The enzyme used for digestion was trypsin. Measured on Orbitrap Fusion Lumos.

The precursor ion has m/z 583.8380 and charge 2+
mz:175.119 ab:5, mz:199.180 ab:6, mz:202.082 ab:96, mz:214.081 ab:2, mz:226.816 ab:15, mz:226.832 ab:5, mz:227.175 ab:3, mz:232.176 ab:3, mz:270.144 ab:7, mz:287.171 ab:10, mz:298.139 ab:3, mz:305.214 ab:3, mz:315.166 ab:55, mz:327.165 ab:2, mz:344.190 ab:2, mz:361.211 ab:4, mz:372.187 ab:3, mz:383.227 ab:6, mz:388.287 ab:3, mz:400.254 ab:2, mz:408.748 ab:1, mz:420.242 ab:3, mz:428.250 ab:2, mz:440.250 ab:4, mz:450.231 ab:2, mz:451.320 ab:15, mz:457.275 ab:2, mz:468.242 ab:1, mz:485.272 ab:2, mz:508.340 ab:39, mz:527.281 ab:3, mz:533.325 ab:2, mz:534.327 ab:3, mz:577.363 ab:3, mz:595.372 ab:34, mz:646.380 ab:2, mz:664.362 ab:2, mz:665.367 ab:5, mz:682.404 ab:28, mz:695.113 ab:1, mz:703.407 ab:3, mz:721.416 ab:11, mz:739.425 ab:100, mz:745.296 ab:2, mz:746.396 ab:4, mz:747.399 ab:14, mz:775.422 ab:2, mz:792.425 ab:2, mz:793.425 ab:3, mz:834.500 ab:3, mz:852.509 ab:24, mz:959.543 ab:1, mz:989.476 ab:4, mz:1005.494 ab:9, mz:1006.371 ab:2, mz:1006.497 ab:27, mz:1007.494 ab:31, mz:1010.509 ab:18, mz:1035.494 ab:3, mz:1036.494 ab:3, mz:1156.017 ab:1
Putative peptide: SNLLGSSGK[TMTpro] 0.99
Calculated mass: 1165.6627 Da; Mass error: -1.1 ppm; Backbone bonds with an ion: 7 of 8; Precursor neutral mass: 1165.661 Da; Order not shown by the fragments: S1-N2
Assignments:
199.180,internal LL-CO
202.082,b2
227.175,internal LL
287.171,a3
298.139,b3-NH3
305.214,tag ion
315.166,b3
361.211,y5-H2O²⁺
400.254,a4
428.250,b4
451.320,y1
457.275,a5
468.242,b5-NH3
485.272,b5
508.340,y2
577.363,y3-H2O
595.372,y3
682.404,y4
721.416,y5-H2O
739.425,y5
834.500,y6-H2O
852.509,y6